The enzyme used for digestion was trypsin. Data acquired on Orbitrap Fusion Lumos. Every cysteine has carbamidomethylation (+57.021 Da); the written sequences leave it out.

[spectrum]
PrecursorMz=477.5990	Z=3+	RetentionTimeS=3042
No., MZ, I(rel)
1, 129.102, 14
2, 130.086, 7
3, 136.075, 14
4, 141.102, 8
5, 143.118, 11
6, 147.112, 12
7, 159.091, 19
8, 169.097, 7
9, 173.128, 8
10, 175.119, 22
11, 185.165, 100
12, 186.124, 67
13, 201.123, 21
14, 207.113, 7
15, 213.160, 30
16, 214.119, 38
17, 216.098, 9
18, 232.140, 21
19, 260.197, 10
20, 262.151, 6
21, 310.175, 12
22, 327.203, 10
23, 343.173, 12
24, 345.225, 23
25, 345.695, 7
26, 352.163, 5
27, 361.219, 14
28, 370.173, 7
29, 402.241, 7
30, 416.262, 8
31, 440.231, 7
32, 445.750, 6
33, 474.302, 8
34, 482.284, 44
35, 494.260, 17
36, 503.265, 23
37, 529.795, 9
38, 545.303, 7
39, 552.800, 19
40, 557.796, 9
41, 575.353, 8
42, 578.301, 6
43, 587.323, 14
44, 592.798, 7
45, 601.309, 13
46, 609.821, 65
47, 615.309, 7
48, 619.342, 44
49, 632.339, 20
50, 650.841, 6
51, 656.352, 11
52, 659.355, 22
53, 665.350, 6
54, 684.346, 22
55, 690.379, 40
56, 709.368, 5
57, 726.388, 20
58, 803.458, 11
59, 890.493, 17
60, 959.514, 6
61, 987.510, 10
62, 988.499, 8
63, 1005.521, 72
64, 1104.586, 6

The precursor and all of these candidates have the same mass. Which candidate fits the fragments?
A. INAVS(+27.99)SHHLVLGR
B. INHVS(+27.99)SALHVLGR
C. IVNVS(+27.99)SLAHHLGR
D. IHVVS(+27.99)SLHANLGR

Candidate C: IVNVS(+27.99)SLAHHLGR.

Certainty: probable, 90%
Fragment assignments: y1 (175.119), y2 (232.140), y3 (345.225), y4 (482.284), y5 (619.342), y5^2 (310.175), y6 (690.379), y6^2 (345.695), y7 (803.458), y7^2 (402.241), y8 (890.493), y8^2 (445.750), y9 (1005.521), y9^2 (503.265), y10 (1104.586), y10^2 (552.800), y11^2 (609.821), y12^2 (659.355), b2 (213.160), b3 (327.203), y9-18 (987.510), y9-17 (988.499), y9-18^2 (494.260), y11-17^2 (601.309), y12-17^2 (650.841), a2 (185.165), internal SL-28 (173.128), internal VN-28 (186.124), internal SL (201.123), internal VN (214.119)